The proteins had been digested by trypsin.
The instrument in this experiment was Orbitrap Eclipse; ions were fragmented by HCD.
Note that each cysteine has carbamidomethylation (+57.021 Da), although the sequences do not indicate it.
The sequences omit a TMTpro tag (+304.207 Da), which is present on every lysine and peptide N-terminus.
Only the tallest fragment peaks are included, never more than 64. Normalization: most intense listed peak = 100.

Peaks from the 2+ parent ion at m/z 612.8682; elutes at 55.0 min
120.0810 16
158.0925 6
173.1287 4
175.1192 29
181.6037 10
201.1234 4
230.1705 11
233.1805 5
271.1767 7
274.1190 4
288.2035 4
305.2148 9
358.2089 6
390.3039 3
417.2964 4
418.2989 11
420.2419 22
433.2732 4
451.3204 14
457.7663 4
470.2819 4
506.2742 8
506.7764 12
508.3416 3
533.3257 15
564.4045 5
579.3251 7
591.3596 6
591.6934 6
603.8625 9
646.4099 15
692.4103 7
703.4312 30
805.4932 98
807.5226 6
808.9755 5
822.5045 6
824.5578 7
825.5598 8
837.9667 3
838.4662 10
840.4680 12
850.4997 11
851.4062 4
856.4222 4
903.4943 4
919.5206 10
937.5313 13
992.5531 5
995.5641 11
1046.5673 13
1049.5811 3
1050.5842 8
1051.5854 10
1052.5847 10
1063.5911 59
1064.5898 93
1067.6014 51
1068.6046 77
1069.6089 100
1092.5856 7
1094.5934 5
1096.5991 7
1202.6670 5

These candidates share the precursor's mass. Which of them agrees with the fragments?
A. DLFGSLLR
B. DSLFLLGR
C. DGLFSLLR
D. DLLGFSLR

It's D: DLLGFSLR. b and y ions with a match: 7 for A, 3 for B, 5 for C and 11 for D.

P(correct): 99%
Assignments: 120.0810 (Imm-F); 158.0925 (y1-NH3+); 175.1192 (y1+); 271.1767 (y2-NH3+); 288.2035 (y2+); 305.2148 (whole tag); 358.2089 (y3-NH3+); 420.2419 (b1+); 533.3257 (b2+); 579.3251 (y5+); 603.8625 (precursor-H2O++); 646.4099 (b3+); 692.4103 (y6+); 703.4312 (b4+); 805.4932 (y7+); 822.5045 (a5+); 850.4997 (b5+); 919.5206 (b6-H2O+); 937.5313 (b6+)